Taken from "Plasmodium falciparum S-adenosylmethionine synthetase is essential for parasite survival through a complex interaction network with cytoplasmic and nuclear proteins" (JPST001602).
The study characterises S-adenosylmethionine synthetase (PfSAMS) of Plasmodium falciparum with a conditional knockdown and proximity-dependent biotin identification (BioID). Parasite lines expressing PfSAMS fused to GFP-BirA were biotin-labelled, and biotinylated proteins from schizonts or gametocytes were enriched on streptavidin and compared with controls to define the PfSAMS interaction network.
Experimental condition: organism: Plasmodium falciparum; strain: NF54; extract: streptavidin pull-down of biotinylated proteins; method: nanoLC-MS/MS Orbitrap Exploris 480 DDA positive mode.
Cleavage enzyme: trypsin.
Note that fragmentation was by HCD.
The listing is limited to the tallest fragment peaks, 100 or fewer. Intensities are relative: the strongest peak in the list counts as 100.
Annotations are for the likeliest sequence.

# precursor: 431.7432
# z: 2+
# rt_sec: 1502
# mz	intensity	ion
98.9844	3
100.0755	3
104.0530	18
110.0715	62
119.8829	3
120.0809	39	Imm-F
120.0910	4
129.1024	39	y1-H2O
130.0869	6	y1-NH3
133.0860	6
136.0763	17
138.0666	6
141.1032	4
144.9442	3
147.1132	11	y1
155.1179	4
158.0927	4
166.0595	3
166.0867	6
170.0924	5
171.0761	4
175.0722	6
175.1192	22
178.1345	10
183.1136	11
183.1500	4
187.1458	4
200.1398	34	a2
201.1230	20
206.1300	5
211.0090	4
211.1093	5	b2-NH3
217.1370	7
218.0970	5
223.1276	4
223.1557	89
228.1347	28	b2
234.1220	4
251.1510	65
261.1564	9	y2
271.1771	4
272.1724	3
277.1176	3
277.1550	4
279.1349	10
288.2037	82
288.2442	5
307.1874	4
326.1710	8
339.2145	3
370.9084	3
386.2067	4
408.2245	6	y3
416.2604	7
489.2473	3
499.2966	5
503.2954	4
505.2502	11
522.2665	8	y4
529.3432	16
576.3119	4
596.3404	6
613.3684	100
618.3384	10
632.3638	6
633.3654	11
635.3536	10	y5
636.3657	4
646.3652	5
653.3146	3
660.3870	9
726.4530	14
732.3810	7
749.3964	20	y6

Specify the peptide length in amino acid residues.
7 residues long.

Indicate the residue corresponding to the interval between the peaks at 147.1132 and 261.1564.
gap=114.0432; residue=asparagine (N); residue mass=114.0429

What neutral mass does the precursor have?
861.472 Da [(m/z − 1.00728) × 2].

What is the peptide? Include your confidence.
INLNFNK, secure, 99%

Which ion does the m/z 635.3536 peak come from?
The ion at m/z 635.3536 is y5, corresponding to the last 5 residues (LNFNK), charge 1+.

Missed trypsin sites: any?
None.

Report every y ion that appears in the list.
y1, y2, y3, y4, y5 and y6.

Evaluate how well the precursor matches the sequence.
The calculated m/z comes out at 431.7427, for an error of +1.2 ppm.